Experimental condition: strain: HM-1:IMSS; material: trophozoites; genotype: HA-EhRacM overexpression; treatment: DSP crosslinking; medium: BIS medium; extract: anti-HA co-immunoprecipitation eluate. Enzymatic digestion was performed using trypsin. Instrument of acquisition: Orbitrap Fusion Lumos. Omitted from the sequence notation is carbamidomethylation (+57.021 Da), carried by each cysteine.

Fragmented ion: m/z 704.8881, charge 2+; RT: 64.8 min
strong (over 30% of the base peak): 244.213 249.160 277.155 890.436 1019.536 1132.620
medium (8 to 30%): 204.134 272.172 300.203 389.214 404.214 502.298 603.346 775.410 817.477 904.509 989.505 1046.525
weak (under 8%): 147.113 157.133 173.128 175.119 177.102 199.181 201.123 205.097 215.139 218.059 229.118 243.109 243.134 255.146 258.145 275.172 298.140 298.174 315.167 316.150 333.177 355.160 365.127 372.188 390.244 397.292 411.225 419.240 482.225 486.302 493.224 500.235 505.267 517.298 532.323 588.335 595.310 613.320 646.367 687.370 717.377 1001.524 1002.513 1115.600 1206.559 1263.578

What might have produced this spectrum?
* YLIDSITTINQK (confidence 99%)

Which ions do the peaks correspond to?
249.16 a2+; 277.16 b2+; 1019.54 y9+; 1132.62 y10+; 389.21 y3+; 904.51 y8+; 603.35 y5+; 817.48 y7+; 502.30 y4+; 147.11 y1+; 372.19 y3-NH3+; 298.14 int. IDS-H2O; 229.12 int. ID; 201.12 int. SI; 316.15 int. IDS; 258.15 y2-NH3+; 215.14 int. IT; 275.17 y2+; 243.11 int. NQ; 1115.60 y10-NH3+; 687.37 b6-H2O+; 1002.51 y9-NH3+; 173.13 int. SI-CO; 505.27 b4+; 1001.52 y9-H2O+
Further peaks fit a co-eluting peptide: FGCGVDENLFPR [z=2] - 175.12 y1+; 205.10 b2+; 272.17 y2+; 365.13 b3+; 419.24 y3+; 532.32 y4+; 646.37 y5+; 775.41 y6+; 890.44 y7+; 989.51 y8+; 1046.53 y9+; 1206.56 y10+; 1263.58 y11+